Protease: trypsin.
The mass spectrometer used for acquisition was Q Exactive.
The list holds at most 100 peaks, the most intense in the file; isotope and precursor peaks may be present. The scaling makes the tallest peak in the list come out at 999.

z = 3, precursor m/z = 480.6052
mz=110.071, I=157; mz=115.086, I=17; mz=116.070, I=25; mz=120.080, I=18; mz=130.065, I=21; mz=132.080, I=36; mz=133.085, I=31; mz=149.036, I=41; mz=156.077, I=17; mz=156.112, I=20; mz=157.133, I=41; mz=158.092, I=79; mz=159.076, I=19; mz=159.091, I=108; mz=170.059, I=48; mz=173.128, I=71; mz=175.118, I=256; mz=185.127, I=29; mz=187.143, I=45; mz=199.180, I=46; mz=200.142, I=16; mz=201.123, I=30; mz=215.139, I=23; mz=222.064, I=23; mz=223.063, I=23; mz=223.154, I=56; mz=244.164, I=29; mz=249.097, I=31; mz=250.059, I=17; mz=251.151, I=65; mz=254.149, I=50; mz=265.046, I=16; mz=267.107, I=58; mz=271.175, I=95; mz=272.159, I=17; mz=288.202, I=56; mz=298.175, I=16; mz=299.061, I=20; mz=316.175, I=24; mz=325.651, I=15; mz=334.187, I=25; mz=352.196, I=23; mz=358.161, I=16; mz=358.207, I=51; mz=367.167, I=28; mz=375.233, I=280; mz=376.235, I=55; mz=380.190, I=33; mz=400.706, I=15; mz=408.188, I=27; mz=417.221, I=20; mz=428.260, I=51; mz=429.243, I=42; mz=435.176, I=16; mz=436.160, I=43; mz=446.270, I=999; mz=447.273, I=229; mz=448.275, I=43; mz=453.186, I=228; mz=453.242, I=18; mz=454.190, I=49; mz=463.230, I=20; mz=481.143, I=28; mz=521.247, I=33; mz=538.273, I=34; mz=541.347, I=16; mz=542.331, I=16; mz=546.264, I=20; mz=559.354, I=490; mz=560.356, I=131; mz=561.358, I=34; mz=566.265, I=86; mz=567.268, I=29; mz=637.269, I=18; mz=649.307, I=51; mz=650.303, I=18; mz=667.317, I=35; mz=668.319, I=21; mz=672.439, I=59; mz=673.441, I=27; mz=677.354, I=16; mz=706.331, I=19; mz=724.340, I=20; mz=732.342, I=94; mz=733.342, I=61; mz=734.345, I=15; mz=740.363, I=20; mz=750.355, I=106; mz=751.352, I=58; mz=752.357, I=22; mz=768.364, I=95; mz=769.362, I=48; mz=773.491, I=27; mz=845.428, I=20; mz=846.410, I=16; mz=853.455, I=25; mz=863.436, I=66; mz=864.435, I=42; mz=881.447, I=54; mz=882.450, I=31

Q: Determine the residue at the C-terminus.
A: Arginine (R)

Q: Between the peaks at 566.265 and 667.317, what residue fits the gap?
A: The residue mass of threonine (T) is 101.048, which matches the gap of 101.052.

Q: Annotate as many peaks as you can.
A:
y1	175.12
y2	288.20
y3	375.23
y4	446.27
y5	559.35
y6	672.44
y7	773.49
b3	453.19
b4	566.27
b5	667.32
b6	768.36
b7	881.45
y1-17	158.09
y2-17	271.18
y3-17	358.21
y4-18	428.26
y4-17	429.24
y5-18	541.35
y5-17	542.33
b3-18	435.18
b5-18	649.31
b6-18	750.36
b7-18	863.44
a4	538.27
a7	853.46
int. IA-28	157.13
int. AS	159.08
int. SL-28	173.13
int. IA	185.13
int. IT-28	187.14
int. SL	201.12
int. IT	215.14
int. HI-28	223.15
int. EH-18	249.10
int. HI	251.15
int. IAS-18	254.15
int. EH	267.11
int. IAS	272.16
int. HIT-18	334.19
int. HIT	352.20
int. EHI	380.19
int. HITT	453.24
imm(H)	110.07
imm(W)	159.09
y3 13C	376.24
y4 13C	447.27
y4 13C2	448.28
b3 13C	454.19
y5 13C	560.36
y5 13C2	561.36
b4 13C	567.27
b5 13C	668.32
y6 13C	673.44
b6-18 13C	751.35
b6-18 13C2	752.36
b6 13C	769.36
b7-18 13C	864.44
b7 13C	882.45

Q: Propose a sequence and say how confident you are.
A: WEHITTLIASLR
Confidence: secure

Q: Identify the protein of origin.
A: mitogen-activated protein kinase kinase kinase (MAP3K5, A0A8C0M897), residues 1076 to 1087.

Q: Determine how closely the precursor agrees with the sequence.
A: The deviation from the calculated m/z of 480.6050 is +0.4 ppm.

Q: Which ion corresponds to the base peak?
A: m/z 446.270: y4, the last 4 residues (ASLR), charge 1+.

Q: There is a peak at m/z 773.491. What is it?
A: Peak m/z 773.491 -> y7: the last 7 residues (TLIASLR), charge 1+.